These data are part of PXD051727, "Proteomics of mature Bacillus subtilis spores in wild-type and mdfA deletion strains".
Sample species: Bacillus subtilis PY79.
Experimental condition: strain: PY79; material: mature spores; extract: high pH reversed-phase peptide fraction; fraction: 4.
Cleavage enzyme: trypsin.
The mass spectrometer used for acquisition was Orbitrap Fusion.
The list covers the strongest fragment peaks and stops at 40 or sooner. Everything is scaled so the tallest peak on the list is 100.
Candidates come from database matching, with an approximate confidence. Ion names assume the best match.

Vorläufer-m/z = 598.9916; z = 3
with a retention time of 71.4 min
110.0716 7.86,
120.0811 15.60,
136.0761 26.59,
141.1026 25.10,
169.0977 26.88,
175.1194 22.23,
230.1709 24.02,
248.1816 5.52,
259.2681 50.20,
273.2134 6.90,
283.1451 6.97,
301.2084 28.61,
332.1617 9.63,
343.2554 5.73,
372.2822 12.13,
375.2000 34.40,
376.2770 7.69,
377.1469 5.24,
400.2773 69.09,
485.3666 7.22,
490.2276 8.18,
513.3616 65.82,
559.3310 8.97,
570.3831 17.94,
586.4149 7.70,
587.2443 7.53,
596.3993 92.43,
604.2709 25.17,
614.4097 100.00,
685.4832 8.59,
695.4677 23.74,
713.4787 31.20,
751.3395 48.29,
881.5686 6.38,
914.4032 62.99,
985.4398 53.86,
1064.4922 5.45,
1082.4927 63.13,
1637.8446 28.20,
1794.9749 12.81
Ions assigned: 120.0811 = immonium F; 136.0761 = immonium Y; 141.1026 = internal PA-CO; 169.0977 = internal PA; 175.1194 = y1; 230.1709 = whole tag; 273.2134 = a1; 301.2084 = b1; 332.1617 = internal PAY; 372.2822 = a2; 375.2000 = y3; 377.1469 = internal FND; 400.2773 = b2; 485.3666 = a3; 490.2276 = y4; 513.3616 = b3; 586.4149 = a4; 587.2443 = y5-NH3; 596.3993 = b4-H2O; 604.2709 = y5; 614.4097 = b4; 685.4832 = a5; 695.4677 = b5-H2O; 713.4787 = b5; 751.3395 = y6; 881.5686 = b7; 914.4032 = y7; 985.4398 = y8; 1064.4922 = y9-H2O; 1082.4927 = y9; 1794.9749 = parent
Match: (+229.16)-AVITVPAYFNDAER, 99%
Elemental formula: C79[13C]4H128N19[15N]O24 | Error: +0.8 ppm | Cleavages seen: 12 of 13 | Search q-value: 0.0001 | Protein's organism: Bacillus subtilis | Observed mass: 1793.953 Da | Order not fixed by the main ion series: A12-E13